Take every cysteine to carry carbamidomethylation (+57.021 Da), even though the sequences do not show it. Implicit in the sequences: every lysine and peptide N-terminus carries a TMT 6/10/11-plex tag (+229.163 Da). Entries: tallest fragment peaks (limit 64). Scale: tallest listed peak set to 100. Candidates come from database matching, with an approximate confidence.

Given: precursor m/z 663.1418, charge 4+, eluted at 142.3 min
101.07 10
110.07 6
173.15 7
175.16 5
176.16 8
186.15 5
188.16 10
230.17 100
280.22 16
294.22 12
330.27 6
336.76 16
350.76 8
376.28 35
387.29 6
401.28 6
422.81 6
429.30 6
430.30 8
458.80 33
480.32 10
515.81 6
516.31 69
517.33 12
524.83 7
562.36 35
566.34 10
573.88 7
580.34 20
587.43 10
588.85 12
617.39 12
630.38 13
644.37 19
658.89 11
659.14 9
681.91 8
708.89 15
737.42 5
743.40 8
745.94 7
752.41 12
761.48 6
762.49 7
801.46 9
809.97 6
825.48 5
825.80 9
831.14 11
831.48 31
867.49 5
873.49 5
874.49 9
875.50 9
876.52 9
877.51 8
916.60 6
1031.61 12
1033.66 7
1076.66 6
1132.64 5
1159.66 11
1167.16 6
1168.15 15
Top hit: KITDDQQESLNKWK - 99%
Modifications: only the fixed ones
Chemical formula: C107[13C]16H201N25[15N]4O34
Calculated mass: 2648.5309 Da
Precursor mass error: +2.7 ppm
Backbone bonds with an ion: 12 of 13
Source protein: Lupus La protein homolog (Ssb, P32067)
Protein positions: 316-329
Species: Mus musculus
Precursor neutral mass: 2648.538 Da
Order not shown by the fragments: N11-K12
Ions assigned: 230.17: intact tag; 516.31: b5++; 376.28: y1; 562.36: y2; 458.80: b4++; 580.34: b6++; 644.37: b7++; 708.89: b8++; 1031.61: b5; 617.39: y6++; 752.41: b9++; 294.22: b1++; 658.89: precursor-NH3++++; 101.07: imm(Q); 587.43: b1; 659.14: precursor-NH3++++ iso1; 801.46: y9-NH3++; 743.40: b9-H2O++; 681.91: y7++; 350.76: b2++; 1033.66: y4; 745.94: y8++; 573.88: y5++; 401.28: b3++; 916.60: b4; 809.97: y9++; 737.42: y8-NH3++; 867.49: y10++

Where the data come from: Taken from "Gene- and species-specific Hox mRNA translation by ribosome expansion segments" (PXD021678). The sample was prepared from Mus musculus. The sample: strain: C3H/10T1/2; material: cell lysate; extract: 4xS1m aptamer RNA pulldown, RNase A eluate. Proteolytic enzyme: trypsin. The peptide ions were fragmented by HCD; the mass spectrometer was LTQ Orbitrap Elite.